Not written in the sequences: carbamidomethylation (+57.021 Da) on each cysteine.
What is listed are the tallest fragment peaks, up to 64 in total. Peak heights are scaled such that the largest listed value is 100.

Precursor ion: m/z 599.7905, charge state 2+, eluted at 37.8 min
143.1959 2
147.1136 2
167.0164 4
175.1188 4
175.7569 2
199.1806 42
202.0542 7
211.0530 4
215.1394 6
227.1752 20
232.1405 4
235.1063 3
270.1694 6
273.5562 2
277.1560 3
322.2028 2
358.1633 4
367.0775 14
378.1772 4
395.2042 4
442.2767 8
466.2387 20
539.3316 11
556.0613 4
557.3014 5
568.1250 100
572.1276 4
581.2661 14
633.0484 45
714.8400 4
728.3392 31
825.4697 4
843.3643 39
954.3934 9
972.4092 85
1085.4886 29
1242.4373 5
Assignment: ILEDFDAYGR - 0.99
Modified residues: none; Formula: C54H79N13O18; Calculated monoisotopic mass: 1197.5666 Da; Mass error: -0.1 ppm; Explained intensity: 56%; Backbone bonds with an ion: 9 of 9; Observed mass: 1197.566 Da; Stretches of unproven order: none
Explained peaks: 175.1188 -> y1, 199.1806 -> a2, 227.1752 -> b2, 232.1405 -> y2, 235.1063 -> internal AY, 358.1633 -> internal LED, 378.1772 -> y3-NH3, 395.2042 -> y3, 466.2387 -> y4, 581.2661 -> y5, 728.3392 -> y6, 843.3643 -> y7, 954.3934 -> y8-H2O, 972.4092 -> y8, 1085.4886 -> y9

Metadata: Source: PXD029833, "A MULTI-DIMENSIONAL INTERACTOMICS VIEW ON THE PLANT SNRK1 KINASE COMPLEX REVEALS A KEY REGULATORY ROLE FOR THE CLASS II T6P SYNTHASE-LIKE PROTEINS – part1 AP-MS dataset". Sample from Arabidopsis thaliana. The sample was digested using trypsin.